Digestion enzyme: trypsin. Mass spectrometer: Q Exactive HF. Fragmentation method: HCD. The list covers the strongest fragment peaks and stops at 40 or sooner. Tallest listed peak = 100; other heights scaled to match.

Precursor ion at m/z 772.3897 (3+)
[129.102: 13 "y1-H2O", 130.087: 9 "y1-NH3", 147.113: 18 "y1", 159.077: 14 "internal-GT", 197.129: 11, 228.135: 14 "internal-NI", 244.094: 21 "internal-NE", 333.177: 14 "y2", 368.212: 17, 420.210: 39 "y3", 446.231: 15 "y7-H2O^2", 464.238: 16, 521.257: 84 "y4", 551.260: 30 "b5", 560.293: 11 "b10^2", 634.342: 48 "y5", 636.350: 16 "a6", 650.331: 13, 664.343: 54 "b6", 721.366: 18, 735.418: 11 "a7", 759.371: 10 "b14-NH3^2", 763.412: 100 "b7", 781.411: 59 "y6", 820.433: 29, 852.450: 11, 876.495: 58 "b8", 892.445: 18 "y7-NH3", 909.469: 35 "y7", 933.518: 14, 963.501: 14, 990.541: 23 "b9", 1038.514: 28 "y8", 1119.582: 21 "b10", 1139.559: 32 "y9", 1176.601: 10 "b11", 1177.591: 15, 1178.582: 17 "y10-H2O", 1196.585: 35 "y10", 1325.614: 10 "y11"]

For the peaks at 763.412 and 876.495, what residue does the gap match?
Subtraction gives 113.083, which matches the residue mass of leucine or isoleucine (L/I) (113.084).

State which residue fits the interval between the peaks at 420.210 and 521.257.
Here the gap is 101.047, a match for threonine (T) with its residue mass of 101.048.

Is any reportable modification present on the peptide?
Yes - carbamidomethylation on E19.

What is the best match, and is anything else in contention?
LGEHNIVINEGTEQFITSE(cam)K
Probability correct: 90%

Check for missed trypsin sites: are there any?
Zero missed sites.